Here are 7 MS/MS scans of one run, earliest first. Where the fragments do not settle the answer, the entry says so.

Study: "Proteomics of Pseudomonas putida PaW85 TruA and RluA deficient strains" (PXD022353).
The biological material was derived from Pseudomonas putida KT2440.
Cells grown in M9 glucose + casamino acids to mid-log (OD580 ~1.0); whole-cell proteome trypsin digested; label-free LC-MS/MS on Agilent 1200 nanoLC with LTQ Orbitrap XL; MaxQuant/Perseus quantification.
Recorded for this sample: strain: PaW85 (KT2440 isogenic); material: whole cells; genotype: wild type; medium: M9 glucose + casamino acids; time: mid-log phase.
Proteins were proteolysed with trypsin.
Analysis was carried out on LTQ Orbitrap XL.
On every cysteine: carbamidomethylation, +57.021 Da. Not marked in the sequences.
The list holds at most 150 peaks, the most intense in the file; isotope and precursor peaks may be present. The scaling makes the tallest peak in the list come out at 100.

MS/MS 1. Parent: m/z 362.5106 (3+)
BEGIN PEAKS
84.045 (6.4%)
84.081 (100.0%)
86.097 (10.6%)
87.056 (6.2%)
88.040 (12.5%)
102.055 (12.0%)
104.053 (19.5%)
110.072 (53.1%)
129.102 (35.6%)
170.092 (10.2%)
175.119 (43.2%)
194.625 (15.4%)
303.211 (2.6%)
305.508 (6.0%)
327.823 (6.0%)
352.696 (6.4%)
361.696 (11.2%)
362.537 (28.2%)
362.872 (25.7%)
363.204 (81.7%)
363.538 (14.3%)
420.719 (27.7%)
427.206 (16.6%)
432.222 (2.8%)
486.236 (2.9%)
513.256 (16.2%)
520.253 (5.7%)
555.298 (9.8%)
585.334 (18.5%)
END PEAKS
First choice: NMDAVKHDR [almost certain]
Mass error: +1.5 ppm; Observed mass: 1084.510 Da; Order not shown by the fragments: D3-V5, H7-D8
Ions assigned: immonium K-NH3 84.081, a1+ 87.056, immonium D 88.040, immonium M 104.053, immonium H 110.072, y1+ 175.119, y7++ 420.719, y3+ 427.206, y8++ 486.236, y4+ 555.298

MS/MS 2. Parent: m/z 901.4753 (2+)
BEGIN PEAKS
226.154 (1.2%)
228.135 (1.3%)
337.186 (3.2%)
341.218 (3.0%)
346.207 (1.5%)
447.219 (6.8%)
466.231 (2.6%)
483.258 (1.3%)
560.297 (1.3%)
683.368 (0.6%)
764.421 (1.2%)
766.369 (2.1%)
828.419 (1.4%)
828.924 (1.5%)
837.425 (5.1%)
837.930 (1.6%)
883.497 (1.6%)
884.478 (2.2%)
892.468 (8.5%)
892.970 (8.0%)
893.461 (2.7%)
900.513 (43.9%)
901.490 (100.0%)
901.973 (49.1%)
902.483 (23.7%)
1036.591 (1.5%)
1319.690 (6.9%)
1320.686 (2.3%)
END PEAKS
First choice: KPEQPADSGKGFTLAQK [highly likely]
Mass error: -0.5 ppm; Observed mass: 1800.936 Da; Order not shown by the fragments: E3-Q4, P5-D7, S8-K10, G11-L14, A15-Q16
Ions assigned: b2+ 226.154, b3-H2O+ 337.186, y3+ 346.207, b4-NH3+ 466.231, b4+ 483.258, y7+ 764.421, b7+ 766.369, b16++ 828.419, b16++ iso1 828.924, y16++ 837.425, y16++ iso1 837.930, prec-H2O++ 892.468, prec-H2O++ iso1 892.970, y13+ 1319.690, y13+ iso1 1320.686

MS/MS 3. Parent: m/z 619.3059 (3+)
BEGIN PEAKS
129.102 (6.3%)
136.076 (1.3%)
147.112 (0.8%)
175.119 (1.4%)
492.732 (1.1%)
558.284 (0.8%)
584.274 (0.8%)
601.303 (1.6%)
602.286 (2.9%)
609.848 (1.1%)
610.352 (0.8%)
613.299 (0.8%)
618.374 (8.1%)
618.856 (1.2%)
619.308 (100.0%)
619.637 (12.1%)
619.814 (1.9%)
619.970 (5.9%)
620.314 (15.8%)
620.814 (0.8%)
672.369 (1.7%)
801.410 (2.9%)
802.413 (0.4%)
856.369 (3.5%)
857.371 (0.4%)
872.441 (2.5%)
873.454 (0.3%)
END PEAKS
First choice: LRLSSDEAKDESSQYK [highly likely]
Mass error: -0.0 ppm; Observed mass: 1854.896 Da; Order not shown by the fragments: L1-D6, E11-Y15
Ions assigned: y1-H2O+ 129.102, immonium Y 136.076, y1+ 147.112, y8++ 492.732, b10++ 558.284, prec-H2O+++ 613.299, b6+ 672.369, b7+ 801.410, b7+ iso1 802.413, y7+ 856.369, y7+ iso1 857.371, b8+ 872.441

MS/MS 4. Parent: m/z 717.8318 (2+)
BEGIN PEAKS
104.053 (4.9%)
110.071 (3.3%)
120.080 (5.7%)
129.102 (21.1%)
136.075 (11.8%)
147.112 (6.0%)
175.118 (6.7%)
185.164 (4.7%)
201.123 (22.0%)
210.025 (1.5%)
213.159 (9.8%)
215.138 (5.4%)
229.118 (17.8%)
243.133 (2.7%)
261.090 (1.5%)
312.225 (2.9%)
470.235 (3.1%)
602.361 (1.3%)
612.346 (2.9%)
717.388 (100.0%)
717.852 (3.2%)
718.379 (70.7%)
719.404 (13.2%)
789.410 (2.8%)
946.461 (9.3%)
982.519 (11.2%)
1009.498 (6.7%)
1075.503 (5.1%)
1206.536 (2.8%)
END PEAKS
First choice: DLMESELFGHEK [highly likely]
Mass error: -0.4 ppm; Observed mass: 1433.649 Da; Order not shown by the fragments: D1-L2, S5-F8, G9-E11
Ions assigned: immonium M 104.053, immonium H 110.071, immonium F 120.080, y1-H2O+ 129.102, y1+ 147.112, a2+ 201.123, int(EL-CO) 215.138, b2+ 229.118, int(EL) 243.133, int(ME) 261.090, y4+ 470.235, y8+ 946.461, y9+ 1075.503, y10+ 1206.536

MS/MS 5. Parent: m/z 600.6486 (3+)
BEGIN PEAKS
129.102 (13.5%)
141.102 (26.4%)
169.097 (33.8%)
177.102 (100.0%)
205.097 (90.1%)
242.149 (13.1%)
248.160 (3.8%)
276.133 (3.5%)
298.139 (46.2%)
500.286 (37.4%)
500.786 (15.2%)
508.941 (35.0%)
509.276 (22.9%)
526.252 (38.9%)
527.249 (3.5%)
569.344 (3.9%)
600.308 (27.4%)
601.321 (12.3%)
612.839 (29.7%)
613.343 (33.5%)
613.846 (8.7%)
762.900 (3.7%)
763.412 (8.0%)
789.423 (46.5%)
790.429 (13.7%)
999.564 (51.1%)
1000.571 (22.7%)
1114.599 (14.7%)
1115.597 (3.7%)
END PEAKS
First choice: GFAPAEIDPIGYHAITK [more likely than not]; alternatively GFAPAELDPIGYHAITK [less likely]
Observed mass: 1798.924 Da
Ions assigned for the first candidate: y1-H2O+ 129.102, int(AP-CO) 141.102, int(AP) 169.097, a2+ 177.102, b2+ 205.097, y2+ 248.160, b3+ 276.133, int(PAE) 298.139, y9++ 500.286, y9++ iso1 500.786, y14+++ 508.941, y14+++ iso1 509.276, int(PAEID) 526.252, y5+ 569.344, y14++ 762.900, y7+ 789.423, y7+ iso1 790.429, y9+ 999.564, y9+ iso1 1000.571, y10+ 1114.599, y10+ iso1 1115.597

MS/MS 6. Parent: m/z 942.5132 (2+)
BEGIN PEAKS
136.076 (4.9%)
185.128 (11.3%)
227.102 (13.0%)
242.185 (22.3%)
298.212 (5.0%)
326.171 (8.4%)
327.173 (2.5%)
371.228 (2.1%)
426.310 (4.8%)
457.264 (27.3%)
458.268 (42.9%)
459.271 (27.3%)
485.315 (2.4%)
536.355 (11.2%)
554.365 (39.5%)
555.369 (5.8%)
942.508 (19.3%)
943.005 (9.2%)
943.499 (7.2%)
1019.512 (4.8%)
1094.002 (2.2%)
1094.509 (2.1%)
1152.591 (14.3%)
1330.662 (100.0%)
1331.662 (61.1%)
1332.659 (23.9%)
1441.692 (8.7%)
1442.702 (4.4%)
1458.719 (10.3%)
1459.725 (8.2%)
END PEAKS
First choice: ALLKQPVDVTPVWMMR [highly likely]
Mass error: -2.3 ppm; Observed mass: 1883.012 Da; Order not shown by the fragments: A1-L2, P6-D8, V9-R16
Ions assigned: b2+ 185.128, int(LK) 242.185, b3+ 298.212, b4+ 426.310, b5-H2O+ 536.355, b5+ 554.365, b5+ iso1 555.369, prec++ 942.508, prec++ iso1 943.005, prec++ iso2 943.499, y8+ 1019.512, y11+ 1330.662, y11+ iso1 1331.662, y11+ iso2 1332.659, y12-NH3+ 1441.692, y12-NH3+ iso1 1442.702, y12+ 1458.719, y12+ iso1 1459.725

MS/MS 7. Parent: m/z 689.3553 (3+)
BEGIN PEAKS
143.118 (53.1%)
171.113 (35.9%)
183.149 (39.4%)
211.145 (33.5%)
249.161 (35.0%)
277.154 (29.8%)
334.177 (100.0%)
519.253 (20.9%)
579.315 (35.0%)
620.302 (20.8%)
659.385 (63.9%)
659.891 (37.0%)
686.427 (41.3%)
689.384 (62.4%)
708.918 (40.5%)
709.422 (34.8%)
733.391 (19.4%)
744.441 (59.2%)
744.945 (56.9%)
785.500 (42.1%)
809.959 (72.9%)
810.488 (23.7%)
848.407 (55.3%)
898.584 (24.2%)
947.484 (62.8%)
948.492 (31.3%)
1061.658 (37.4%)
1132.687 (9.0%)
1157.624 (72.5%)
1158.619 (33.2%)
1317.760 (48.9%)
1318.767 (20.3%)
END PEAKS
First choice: FGVEVDYVPLVDLTGWEK [highly likely]
Mass error: +1.6 ppm; Observed mass: 2065.044 Da; Order not shown by the fragments: F1-V8, P9-L10, G15-K18
Ions assigned: y4+ 519.253, y10++ 579.315, y5+ 620.302, y6+ 733.391, y7+ 848.407, y8+ 947.484, y8+ iso1 948.492, y10+ 1157.624, y10+ iso1 1158.619
Probably mixed in: AVYLMAVGGAAYLVAQAIRK (3+), giving b2+ 171.113, b3+ 334.177, y6+ 686.427, y7+ 785.500, y8+ 898.584, y10+ 1132.687, y13+ 1317.760